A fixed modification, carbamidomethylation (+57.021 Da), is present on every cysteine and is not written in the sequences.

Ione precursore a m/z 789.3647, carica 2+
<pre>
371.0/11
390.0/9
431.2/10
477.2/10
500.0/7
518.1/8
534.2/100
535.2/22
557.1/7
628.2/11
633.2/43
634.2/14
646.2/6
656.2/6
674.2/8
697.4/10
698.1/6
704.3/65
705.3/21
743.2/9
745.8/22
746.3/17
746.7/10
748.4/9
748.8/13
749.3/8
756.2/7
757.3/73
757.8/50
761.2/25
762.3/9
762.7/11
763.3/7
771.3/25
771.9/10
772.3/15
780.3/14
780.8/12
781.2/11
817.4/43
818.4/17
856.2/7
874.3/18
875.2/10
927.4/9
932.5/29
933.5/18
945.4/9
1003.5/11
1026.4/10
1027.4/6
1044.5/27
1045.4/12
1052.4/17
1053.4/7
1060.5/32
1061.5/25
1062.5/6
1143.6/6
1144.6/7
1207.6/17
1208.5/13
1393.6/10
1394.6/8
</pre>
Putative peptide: SPGEM[Oxidation]GADIAVGSSQR, probability 99%
Modifications: oxidation on M5; Theoretical neutral mass: 1576.7151 Da; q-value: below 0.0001; Observed mass: 1576.715 Da
What each peak is:
y3 390.0
y4 477.2
y5 534.2
y6 633.2
y7 704.3
y8 817.4
y9 932.5
y10 1003.5
y11 1060.5
y12 1207.6
y14 1393.6
y14²⁺ 697.4
y15²⁺ 745.8
b4 371.0
b5 518.1
b7 646.2
b8 761.2
b9 874.3
b10 945.4
b11 1044.5
b5-H2O 500.0
b6-H2O 557.1
b7-H2O 628.2
b8-H2O 743.2
b9-H2O 856.2
b10-H2O 927.4
b11-H2O 1026.4
p-H2O²⁺ 780.3
y5 isotope 535.2
y6 isotope 634.2
y7 isotope 705.3
b8 isotope 762.3
y8 isotope 818.4
b9 isotope 875.2
y9 isotope 933.5
b11-H2O isotope 1027.4
b11 isotope 1045.4
y11 isotope 1061.5
y12 isotope 1208.5
y14 isotope 1394.6

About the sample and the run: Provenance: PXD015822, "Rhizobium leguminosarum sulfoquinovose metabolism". Sample origin: Rhizobium cf. leguminosarum. The proteins had been digested by trypsin. Instrument: LTQ Orbitrap Elite; fragmentation: CID. Expect fragment mass errors of up to 0.5 m/z.